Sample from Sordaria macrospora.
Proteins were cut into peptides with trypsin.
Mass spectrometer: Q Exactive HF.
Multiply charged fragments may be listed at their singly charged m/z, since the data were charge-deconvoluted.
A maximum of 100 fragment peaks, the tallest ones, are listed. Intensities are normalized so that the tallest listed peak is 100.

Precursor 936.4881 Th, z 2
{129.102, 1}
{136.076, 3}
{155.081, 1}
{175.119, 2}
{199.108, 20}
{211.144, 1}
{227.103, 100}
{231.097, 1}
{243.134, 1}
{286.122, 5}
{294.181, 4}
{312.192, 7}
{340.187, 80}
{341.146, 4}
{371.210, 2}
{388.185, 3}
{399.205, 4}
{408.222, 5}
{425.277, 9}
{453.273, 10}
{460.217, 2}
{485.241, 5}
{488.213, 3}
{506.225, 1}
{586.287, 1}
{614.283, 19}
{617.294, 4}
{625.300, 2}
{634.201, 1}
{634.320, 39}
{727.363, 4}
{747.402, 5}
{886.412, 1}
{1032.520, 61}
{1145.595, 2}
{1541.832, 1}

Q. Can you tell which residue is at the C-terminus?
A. Lysine, symbol K.

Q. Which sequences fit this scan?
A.
  [-17.0265]-QYLPELIPGMLPENFK (very high, 99%)

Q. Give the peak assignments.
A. 294.181 y2; 408.222 y3; 634.320 y5; 747.402 y6; 1032.520 y9; 1145.595 y10; 388.185 b3; 485.241 b4; 614.283 b5; 727.363 b6; 129.102 y1-H2O; 617.294 y5-NH3; 586.287 a5; 286.122 internal PGM; 340.187 internal LPE; 341.146 internal PEN; 399.205 internal IPGM; 453.273 internal LPEL; 488.213 internal PENF; 625.300 internal PGMLPE; 136.076 immonium Y

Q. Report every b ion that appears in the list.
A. b3, b4, b5 and b6.